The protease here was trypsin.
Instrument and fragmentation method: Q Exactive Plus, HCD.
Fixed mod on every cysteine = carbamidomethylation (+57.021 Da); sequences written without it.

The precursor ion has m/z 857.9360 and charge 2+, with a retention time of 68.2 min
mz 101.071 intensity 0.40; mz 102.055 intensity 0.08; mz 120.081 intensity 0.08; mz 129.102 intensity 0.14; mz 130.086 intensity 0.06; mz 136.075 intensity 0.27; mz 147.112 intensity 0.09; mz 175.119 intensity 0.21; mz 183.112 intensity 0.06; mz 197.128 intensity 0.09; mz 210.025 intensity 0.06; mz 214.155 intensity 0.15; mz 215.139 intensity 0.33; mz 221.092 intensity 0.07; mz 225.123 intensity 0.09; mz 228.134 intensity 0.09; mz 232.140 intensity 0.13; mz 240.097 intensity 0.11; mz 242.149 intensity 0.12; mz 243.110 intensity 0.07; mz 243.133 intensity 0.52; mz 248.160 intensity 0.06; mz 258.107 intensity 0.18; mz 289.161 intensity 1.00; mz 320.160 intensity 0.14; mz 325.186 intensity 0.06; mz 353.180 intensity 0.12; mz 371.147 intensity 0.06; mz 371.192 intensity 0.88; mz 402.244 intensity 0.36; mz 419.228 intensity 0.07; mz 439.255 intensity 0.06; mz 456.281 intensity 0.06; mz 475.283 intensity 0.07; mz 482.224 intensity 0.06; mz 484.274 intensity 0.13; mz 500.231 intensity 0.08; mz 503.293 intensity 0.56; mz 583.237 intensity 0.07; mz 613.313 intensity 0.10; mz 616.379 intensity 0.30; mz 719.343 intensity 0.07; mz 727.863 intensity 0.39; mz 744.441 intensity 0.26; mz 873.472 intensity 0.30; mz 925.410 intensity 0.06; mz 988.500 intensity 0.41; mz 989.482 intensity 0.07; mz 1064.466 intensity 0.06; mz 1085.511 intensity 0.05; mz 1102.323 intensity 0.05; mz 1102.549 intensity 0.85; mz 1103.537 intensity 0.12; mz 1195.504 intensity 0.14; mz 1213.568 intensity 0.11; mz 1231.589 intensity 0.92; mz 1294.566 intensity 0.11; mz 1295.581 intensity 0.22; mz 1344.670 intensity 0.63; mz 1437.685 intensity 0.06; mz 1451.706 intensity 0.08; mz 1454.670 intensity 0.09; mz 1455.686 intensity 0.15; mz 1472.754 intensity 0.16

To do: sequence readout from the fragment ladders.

From precursor m/z 857.9360 and charge 2+, the neutral mass comes to 1713.857 Da.

Start at 19.018 (water plus a proton) and follow the y series from the C-terminus:
y1 175.119: +156.101 = R
y2 232.140: +57.021 = G
y3 289.161: +57.021 = G
y4 402.244: +113.083 = L/I
y5 503.293: +101.049 = T
y6 616.379: +113.086 = L/I
y7 744.441: +128.062 = Q
y8 873.472: +129.031 = E
y9 988.500: +115.028 = D
y10 1102.549: +114.049 = N
y11 1231.589: +129.040 = E
y12 1344.670: +113.081 = L/I
Whole peptide (MH+) minus the last y ion: 370.19 = an open gap

b fragments, read from the N-terminus, starting with one proton (1.007):
b2 243.133: +242.126 = possibly E + L/I, or K + N
b3 371.192: +128.059 = Q
b4 484.274: +113.082 = L/I
b5 613.313: +129.039 = E

What the steps support is <gap 242.126>QLENDEQLTLGGR; they leave the rest open. Leu and Ile weigh the same, so both are written L.

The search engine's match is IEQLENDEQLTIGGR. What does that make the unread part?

IE weighs 242.127, for the gap of 242.126.
Peptide mass: 1713.853 Da (calculated).

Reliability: confident
Assignments:
289.161: y3
1231.589: y11
371.192: b3
1102.549: y10
1344.670: y12
503.293: y5
243.133: b2
988.500: y9
101.071: immonium Q
727.863: y13-18^2+
402.244: y4
215.139: a2
616.379: y6
873.472: y8
744.441: y7
175.119: y1
258.107: EQ internal
214.155: QL-28 internal
484.274: b4
232.140: y2
353.180: b3-18
242.149: QL internal
1213.568: y11-18
240.097: EQ-18 internal
613.313: b5
225.123: b2-18
228.134: IGG internal
500.231: EQLE internal
102.055: immonium E
456.281: a4
1085.511: y10-17